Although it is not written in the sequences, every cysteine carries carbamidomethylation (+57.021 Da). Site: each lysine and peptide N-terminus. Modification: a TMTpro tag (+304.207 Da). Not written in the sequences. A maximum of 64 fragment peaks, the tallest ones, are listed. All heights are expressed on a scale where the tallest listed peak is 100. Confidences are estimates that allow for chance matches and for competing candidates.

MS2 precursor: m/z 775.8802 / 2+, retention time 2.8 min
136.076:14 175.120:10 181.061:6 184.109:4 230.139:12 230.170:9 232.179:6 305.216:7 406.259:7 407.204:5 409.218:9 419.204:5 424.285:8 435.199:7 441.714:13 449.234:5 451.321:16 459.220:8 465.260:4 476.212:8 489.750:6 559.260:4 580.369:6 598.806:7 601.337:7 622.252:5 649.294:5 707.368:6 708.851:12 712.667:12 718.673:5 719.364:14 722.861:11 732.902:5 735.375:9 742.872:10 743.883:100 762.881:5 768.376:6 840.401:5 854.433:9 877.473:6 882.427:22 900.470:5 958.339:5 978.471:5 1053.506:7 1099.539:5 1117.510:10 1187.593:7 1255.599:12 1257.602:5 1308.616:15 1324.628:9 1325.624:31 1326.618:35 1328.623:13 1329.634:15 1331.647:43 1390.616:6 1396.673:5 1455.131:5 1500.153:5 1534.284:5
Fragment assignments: {"y1": 175.120, "y3": 409.218, "y9": 1117.510, "y9++": 559.260, "b4": 719.364, "b5": 882.427, "y9-CH4SO": 1053.506, "a1": 406.259, "a5": 854.433, "p-CH4SO++": 743.883, "immonium Y": 136.076, "intact tag": 305.216}
Sequence: ENGNYIM[Oxidation]YAR
Probability correct: 90%
Chemical formula: C61[13C]7H104N16[15N]2O21S
Calculated mass: 1549.7520 Da
Mass error: -3.9 ppm
Share of listed intensity explained: 31%
Backbone bonds with an ion: 5 of 9
Protein: Disintegrin and metalloproteinase domain-containing protein 10 (ADAM10, O14672)
Residues: 411-420
Observed mass: 1549.746 Da
Residues the ladder does not order: N2-N4, I6-M7, Y8-A9

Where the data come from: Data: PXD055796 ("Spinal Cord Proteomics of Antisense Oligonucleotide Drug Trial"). Derived from Homo sapiens. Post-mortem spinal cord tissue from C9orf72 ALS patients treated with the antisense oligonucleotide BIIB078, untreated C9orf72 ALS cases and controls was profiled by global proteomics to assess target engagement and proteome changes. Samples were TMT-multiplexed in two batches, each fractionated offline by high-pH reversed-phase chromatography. Sample conditions: run type: fraction series; material: spinal cord tissue; extract: high-pH reversed-phase peptide fraction; fraction: 57. The digesting enzyme was trypsin. Instrument: Orbitrap Astral (fragmentation by HCD).